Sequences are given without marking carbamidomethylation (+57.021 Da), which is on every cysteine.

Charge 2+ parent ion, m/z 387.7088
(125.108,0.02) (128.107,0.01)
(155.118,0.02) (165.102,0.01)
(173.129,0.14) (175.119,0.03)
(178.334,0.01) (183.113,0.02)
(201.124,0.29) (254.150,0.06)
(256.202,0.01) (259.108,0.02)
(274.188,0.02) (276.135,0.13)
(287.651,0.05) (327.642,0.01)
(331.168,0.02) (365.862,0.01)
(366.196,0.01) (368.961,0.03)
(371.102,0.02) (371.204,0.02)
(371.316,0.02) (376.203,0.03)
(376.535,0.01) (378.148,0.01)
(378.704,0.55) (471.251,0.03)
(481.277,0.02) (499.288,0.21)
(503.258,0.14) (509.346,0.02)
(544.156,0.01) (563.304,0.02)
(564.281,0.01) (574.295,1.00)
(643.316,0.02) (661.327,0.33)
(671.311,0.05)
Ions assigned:
175.119 → y1 +R
274.188 → y2 +V
503.258 → y4 +DN
574.295 → y5 +A
287.651 → y5^2
661.327 → y6 +S
331.168 → y6^2
201.124 → b2 +LS
371.204 → y3-NH3
643.316 → y6-H2O
183.113 → b2-H2O
254.150 → b3-H2O
173.129 → a2
378.704 → parent-H2O^2
Leading candidate: LSADNVR [0.98]
Formula: C31H55N11O12
Monoisotopic mass: 773.4032 Da
Error: -0.2 ppm
Backbone bonds with an ion: 5 of 6
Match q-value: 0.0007
Residues the ladder does not order: D4-N5

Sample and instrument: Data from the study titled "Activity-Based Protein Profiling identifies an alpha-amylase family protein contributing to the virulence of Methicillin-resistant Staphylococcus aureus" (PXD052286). This one is from Staphylococcus aureus. Sample details: strain: USA300 JE2; material: cells; medium: tryptic soy agar with 100 mM MgCl2; time: 24 h growth; extract: streptavidin enrichment of probe-labelled proteins. Proteolysis: trypsin. MS instrument: LTQ Orbitrap | fragmentation: CID.